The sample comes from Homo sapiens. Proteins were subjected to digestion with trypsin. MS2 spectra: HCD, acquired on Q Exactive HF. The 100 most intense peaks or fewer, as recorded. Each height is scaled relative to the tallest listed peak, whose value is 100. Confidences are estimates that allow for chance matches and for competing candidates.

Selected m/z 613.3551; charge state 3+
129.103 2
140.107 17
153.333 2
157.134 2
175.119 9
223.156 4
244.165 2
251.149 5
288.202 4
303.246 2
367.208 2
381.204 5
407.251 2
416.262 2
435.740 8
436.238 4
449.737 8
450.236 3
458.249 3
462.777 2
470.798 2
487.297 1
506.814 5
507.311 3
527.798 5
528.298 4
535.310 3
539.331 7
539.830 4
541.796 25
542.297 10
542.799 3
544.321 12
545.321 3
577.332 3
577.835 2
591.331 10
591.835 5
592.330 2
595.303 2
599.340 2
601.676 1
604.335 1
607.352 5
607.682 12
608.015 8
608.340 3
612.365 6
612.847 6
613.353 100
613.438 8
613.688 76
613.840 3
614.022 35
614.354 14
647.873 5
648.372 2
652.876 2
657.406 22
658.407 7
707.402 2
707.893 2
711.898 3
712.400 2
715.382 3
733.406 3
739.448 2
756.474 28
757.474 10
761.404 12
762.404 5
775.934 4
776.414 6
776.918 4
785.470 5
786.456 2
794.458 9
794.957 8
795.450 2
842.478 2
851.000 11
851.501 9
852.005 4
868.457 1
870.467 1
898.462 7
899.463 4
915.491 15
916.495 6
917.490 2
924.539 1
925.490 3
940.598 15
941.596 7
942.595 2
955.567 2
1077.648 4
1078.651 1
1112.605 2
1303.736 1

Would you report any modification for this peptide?
Yes, propionylation on K8.

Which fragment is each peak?
175.12 = y1, 288.20 = y2, 416.26 = y3, 544.32 = y4, 657.41 = y5, 756.47 = y6, 940.60 = y7, 470.80 = y7(2+), 1077.65 = y8, 539.33 = y8(2+), 1303.74 = y10, 794.46 = y12(2+), 851.00 = y13(2+), 251.15 = b2, 407.25 = b3, 535.31 = b4, 761.40 = b6, 381.20 = b6(2+), 898.46 = b7, 449.74 = b7(2+), 541.80 = b8(2+), 591.33 = b9(2+), 647.87 = b10(2+), 711.90 = b11(2+), 775.93 = b12(2+), 739.45 = y6-NH3, 707.40 = y11-H2O(2+), 707.89 = y11-NH3(2+), 842.48 = y13-NH3(2+), 223.16 = a2, 733.41 = a6, 870.47 = a7, 607.35 = precursor-H2O(3+), 607.68 = precursor-NH3(3+), 613.35 = precursor(3+), 450.24 = b7(2+)+i, 539.83 = y8(2+)+i, 542.30 = b8(2+)+i, 542.80 = b8(2+)+2i, 545.32 = y4+i, 591.84 = b9(2+)+i, 608.02 = precursor-NH3(3+)+i, 613.69 = precursor(3+)+i, 614.02 = precursor(3+)+2i, 614.35 = precursor(3+)+3i, 648.37 = b10(2+)+i, 658.41 = y5+i, 712.40 = b11(2+)+i, 757.47 = y6+i, 762.40 = b6+i, 794.96 = y12(2+)+i, 851.50 = y13(2+)+i, 852.01 = y13(2+)+2i, 899.46 = b7+i, 941.60 = y7+i, 942.60 = y7+2i, 1078.65 = y8+i

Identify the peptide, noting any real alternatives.
HLRQPEHK(prop)VLQQLR
Certainty: 90%

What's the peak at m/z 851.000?
The m/z 851.000 peak is y13(2+), meaning the last 13 residues (LRQPEHKVLQQLR), charge 2+.

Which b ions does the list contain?
b2, b3, b4, b6, b7, b8, b9, b10, b11 and b12.